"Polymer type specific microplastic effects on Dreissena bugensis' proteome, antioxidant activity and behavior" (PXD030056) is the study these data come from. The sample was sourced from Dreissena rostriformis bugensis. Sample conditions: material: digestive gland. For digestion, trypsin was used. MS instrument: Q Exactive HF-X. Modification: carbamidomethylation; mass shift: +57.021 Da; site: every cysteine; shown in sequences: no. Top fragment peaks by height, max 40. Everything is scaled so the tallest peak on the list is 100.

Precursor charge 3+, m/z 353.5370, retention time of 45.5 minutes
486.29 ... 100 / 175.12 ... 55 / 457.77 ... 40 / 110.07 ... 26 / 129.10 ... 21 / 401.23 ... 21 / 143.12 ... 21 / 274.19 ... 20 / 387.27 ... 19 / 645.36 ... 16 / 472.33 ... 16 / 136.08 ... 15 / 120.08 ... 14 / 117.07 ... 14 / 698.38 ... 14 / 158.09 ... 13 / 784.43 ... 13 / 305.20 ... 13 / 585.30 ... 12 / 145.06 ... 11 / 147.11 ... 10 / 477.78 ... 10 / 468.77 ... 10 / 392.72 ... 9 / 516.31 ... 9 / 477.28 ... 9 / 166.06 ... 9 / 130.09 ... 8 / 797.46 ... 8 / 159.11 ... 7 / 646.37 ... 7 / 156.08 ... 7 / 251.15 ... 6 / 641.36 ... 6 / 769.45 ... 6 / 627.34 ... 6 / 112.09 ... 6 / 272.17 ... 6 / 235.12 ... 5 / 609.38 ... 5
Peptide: SGIREELVR (very strong, 99%)
Modified residues: none; Formula: C44H79N15O15; Intensity explained: 59%; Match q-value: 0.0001; From protein: Rootletin-like coiled-coil domain-containing protein (DPMN_119769, A0A9D4GJU7); Observed mass: 1057.589 Da
Interpreted peaks:
imm R-17 112.09
a2 117.07
b2 145.06
y1-17 158.09
y1 175.12
y2 274.19
y3 387.27
y6-17(2+) 392.72
y6(2+) 401.23
y7(2+) 457.77
y8-18(2+) 477.28
y8-17(2+) 477.78
y8(2+) 486.29
y4 516.31
y5-18 627.34
y5 645.36
y6-17 784.43